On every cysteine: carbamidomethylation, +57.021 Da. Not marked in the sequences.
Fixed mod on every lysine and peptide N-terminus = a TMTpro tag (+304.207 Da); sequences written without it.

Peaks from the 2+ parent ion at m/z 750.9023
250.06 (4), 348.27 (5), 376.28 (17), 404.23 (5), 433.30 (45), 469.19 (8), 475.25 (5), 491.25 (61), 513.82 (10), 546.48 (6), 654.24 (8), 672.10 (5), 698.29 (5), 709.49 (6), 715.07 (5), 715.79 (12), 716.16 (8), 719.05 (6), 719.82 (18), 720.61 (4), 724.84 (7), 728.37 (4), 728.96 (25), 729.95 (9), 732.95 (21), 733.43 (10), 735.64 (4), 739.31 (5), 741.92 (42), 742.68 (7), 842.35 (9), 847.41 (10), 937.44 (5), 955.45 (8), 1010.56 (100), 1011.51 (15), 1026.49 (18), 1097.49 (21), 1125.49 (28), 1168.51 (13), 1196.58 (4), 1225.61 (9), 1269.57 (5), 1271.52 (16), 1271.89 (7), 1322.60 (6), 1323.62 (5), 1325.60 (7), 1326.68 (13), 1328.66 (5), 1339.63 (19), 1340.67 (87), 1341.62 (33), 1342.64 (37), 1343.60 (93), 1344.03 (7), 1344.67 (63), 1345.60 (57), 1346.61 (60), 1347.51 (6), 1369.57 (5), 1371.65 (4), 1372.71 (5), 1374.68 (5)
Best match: ADYTSLAAAGTR (very strong)
Calculated mass: 1499.7905 Da
Intensity explained: 34%
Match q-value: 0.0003
From protein: DUF8017 domain-containing protein (KY5_1022, A0A291Q2Q1)
Location: 197-208
Precursor neutral mass: 1499.790 Da
Interpreted peaks:
  348.27 a(1)
  376.28 b(1)
  404.23 y(4)
  475.25 y(5)
  491.25 b(2)
  654.24 b(3)
  728.37 y(8)-H2O
  741.92 p-H2O 2+
  842.35 b(5)
  847.41 y(9)
  937.44 b(6)-H2O
  955.45 b(6)
  1010.56 y(10)
  1011.51 y(10) isotope
  1026.49 b(7)
  1097.49 b(8)
  1125.49 y(11)
  1168.51 b(9)
  1225.61 b(10)
  1326.68 b(11)

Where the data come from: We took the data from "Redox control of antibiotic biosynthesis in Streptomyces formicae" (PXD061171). Taxon: Streptomyces formicae. Sample conditions: material: whole-cell biomass; medium: SFM agar; time: 5 days growth. The digestion used trypsin. Instrument: Orbitrap Eclipse (fragmentation by CID). Low-resolution MS/MS; allow 0.5 m/z on fragment masses.